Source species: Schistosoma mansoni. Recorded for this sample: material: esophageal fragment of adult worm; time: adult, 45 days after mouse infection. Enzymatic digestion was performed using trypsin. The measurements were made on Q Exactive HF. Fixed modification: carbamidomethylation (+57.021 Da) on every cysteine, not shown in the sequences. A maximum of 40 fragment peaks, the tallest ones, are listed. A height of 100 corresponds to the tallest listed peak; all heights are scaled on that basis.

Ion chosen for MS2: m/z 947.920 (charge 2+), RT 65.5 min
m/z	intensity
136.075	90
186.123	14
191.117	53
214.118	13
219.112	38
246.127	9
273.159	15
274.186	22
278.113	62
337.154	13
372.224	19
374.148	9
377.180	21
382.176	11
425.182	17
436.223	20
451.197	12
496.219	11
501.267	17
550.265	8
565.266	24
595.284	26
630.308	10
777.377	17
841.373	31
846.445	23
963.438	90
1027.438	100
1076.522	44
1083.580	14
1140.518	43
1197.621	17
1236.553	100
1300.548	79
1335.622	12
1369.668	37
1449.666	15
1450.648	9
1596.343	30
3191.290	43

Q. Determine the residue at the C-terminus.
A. Lysine (K)

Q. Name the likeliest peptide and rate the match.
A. {"AFYNVCLGEFEEM[Oxidation]AAK": "99%"}

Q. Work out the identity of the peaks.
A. 136.08 Imm-Y, 186.12 internal-NV-CO, 191.12 a2, 214.12 internal-NV, 219.11 b2, 278.11 internal-YN, 372.22 y4-CH4SO, 374.15 internal-NVC, 377.18 internal-YNV, 382.18 b3, 425.18 internal-FYN, 436.22 y4, 496.22 b4, 501.27 y5-CH4SO, 565.27 y5, 595.28 b5, 630.31 y6-CH4SO, 777.38 y7-CH4SO, 841.37 y7, 963.44 y9-CH4SO, 1027.44 y9, 1076.52 y10-CH4SO, 1140.52 y10, 1236.55 y11-CH4SO, 1300.55 y11, 1335.62 y12-CH4SO, 1449.67 y13-CH4SO

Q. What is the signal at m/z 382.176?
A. The peak at m/z 382.176 belongs to b3, i.e. the first 3 residues (AFY), charge 1+.

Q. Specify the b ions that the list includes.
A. b2, b3, b4 and b5.

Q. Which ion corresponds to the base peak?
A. Ion: y9. m/z: 1027.438. Corresponds to the last 9 residues (GEFEEMAAK), charge 1+.